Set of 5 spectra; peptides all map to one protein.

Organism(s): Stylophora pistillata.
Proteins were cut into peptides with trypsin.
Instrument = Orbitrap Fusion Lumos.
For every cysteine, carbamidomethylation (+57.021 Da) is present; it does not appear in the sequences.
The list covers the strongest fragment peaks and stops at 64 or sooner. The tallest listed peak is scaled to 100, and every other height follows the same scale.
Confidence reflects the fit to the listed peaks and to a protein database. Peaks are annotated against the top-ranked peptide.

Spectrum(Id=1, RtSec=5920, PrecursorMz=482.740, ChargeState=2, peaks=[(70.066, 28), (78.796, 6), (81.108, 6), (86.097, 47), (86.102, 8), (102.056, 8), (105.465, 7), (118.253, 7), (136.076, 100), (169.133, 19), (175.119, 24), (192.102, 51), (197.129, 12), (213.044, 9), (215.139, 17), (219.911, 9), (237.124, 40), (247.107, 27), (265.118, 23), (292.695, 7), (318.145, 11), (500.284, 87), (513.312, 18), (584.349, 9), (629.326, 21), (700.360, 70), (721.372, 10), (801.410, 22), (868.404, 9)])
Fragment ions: 175.119 y1 +R, 500.284 y4 +PVE, 629.326 y5 +E, 700.360 y6 +A, 801.410 y7 +T, 265.118 b2 +YT, 247.107 b2-H2O, 318.145 b3-H2O, 237.124 a2, 169.133 int. PV-CO, 197.129 int. PV, 70.066 immonium P, 102.056 immonium E, 136.076 immonium Y
First choice: YTAEPVER
Conf.: 99%
Competing matches: none

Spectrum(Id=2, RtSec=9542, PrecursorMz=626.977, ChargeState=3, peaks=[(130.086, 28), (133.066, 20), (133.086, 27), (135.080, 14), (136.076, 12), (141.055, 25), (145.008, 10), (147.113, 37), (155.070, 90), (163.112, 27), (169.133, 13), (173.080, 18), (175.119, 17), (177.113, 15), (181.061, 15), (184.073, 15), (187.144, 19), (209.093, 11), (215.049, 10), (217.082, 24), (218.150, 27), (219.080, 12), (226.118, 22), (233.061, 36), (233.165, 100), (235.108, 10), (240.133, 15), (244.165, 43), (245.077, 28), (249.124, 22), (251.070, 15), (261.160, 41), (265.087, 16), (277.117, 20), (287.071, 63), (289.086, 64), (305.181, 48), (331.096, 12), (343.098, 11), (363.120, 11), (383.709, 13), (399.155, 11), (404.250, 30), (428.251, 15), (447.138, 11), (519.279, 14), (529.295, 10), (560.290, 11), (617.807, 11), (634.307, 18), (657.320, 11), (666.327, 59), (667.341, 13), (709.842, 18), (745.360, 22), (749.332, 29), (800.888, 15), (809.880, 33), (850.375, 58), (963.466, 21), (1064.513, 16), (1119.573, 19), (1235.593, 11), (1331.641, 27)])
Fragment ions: 147.113 y1 +K, 244.165 y2 +P, 428.251 y4 +PS, 529.295 y5 +T, 1119.573 y10, 560.290 y10^2+, 617.807 y11^2+ +N[+0.9840], 1331.641 y12 +P, 666.327 y12^2+, 709.842 y13^2+ +S, 745.360 y14^2+ +A, 809.880 y15^2+ +E, 261.160 b2 +IF, 130.086 y1-NH3, 657.320 y12-H2O^2+, 800.888 y15-H2O^2+, 233.165 a2
First choice: IFEASPN[+0.9840]GEKEFTPSPK
Conf.: 99%
Competing matches: none

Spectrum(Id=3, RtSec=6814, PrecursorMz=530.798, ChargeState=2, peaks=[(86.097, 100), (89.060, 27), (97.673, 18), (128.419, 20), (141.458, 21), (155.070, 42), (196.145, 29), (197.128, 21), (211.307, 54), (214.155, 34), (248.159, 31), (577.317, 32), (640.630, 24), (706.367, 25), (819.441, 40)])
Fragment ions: 248.159 y2 +TK, 577.317 y5 +SEI, 706.367 y6 +E, 819.441 y7 +L, 214.155 a2, 86.097 immonium L/I
First choice: QILESEITK
Conf.: 99%
Competing matches: none

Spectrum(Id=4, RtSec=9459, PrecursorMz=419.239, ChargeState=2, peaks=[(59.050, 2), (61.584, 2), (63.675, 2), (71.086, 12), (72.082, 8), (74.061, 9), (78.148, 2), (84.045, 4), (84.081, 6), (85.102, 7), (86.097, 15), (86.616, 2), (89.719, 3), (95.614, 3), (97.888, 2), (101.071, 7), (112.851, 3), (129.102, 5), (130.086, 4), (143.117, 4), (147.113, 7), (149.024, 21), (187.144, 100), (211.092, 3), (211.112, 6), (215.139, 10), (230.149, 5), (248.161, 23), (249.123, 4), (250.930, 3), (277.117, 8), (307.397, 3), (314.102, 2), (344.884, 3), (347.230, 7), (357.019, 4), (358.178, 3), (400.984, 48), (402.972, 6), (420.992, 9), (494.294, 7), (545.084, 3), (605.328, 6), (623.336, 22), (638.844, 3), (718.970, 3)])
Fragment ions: 147.113 y1 +K, 248.161 y2 +T, 347.230 y3 +V, 494.294 y4 +F, 623.336 y5 +E, 215.139 b2 +TI, 129.102 y1-H2O, 130.086 y1-NH3, 230.149 y2-H2O, 605.328 y5-H2O, 74.061 a1, 187.144 a2, 249.123 int. EF-CO, 277.117 int. EF, 72.082 immonium V, 84.045 immonium E-H2O, 84.081 immonium K-NH3, 86.097 immonium L/I
First choice: TIEFVTK
Conf.: 99%
Competing matches: none

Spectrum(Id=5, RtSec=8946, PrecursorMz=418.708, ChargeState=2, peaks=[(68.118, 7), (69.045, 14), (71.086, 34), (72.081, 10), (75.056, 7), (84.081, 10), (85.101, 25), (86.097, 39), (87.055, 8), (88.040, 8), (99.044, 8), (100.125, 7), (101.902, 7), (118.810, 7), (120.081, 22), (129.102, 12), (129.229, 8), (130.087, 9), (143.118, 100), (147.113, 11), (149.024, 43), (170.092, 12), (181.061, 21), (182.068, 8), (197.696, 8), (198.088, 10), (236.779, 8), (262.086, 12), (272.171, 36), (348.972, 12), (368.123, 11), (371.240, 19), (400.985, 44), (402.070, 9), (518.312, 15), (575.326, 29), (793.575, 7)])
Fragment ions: 272.171 y2 +PR, 371.240 y3 +V, 518.312 y4 +F, 575.326 y5 +G, 262.086 b2 +NM[+15.9949], 198.088 b2-CH4SO, 87.055 a1, 72.081 immonium V, 120.081 immonium F
First choice: NM[+15.9949]GFVPR
Conf.: 98%
Competing matches: none

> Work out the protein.
Apolipophorin (2, A0A2B4RUI0).